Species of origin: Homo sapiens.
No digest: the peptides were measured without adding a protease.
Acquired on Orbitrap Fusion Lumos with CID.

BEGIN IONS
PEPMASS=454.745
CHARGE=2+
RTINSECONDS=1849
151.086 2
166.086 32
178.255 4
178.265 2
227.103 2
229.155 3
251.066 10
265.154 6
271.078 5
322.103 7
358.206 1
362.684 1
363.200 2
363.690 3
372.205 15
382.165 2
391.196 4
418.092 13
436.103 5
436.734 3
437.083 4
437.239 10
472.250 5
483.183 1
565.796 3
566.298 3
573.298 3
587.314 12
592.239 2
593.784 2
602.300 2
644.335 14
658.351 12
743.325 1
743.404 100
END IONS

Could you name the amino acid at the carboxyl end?
F, that is, phenylalanine.

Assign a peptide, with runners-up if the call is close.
{"KTNGATAVF": "high, 99%"}

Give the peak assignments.
166.086 y1; 265.154 y2; 363.200 b8-H2O^2; 363.690 b8-NH3^2; 372.205 b8^2; 437.239 y4; 472.250 b5; 573.298 b6; 644.335 b7; 743.404 b8

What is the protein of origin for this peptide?
Muscleblind-like protein 1 (MBNL1, Q9NR56), residues 305 to 313.